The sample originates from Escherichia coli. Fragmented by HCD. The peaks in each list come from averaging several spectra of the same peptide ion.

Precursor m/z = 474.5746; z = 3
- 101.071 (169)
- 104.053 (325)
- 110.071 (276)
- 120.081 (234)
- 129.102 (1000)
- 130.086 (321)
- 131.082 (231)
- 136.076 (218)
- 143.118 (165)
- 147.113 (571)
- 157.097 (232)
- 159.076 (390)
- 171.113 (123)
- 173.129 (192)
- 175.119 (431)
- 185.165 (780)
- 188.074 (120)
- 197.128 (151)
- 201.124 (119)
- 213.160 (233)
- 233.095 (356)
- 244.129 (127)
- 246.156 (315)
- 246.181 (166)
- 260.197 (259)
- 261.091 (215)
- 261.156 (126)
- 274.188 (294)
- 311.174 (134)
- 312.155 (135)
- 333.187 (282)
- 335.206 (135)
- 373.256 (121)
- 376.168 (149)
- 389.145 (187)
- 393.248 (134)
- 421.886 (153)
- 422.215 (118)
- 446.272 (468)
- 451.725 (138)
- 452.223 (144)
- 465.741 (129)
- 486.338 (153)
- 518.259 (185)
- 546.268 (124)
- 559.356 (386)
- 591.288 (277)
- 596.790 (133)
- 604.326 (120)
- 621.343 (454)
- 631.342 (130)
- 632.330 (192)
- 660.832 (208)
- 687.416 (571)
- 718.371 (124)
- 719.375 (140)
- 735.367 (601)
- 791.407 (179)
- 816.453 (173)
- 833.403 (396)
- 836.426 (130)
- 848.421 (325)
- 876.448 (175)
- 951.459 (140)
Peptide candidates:
1. TGPSKDNTPMFVK	0.99
Chemical formula: C62H100N16O20S
Calculated monoisotopic mass: 1420.7021 Da
Backbone bonds with an ion: 8 of 12
Protein: Glyceraldehyde-3-phosphate dehydrogenase A (gapA, P0A9B2)
Species: Escherichia coli
Stretches of unproven order: P3-K5, N7-T8, P9-M10
Assignments:
104.053 immonium M
120.081 immonium F
129.102 y1-H2O
130.086 y1-NH3
131.082 a2
147.113 y1
159.076 b2
197.128 y3²⁺
246.181 y2
311.174 y5²⁺
376.168 int(PMF)
393.248 y3
421.886 y11³⁺
422.215 y11³⁺ iso1
621.343 y5
660.832 y12²⁺
836.426 y7
951.459 y8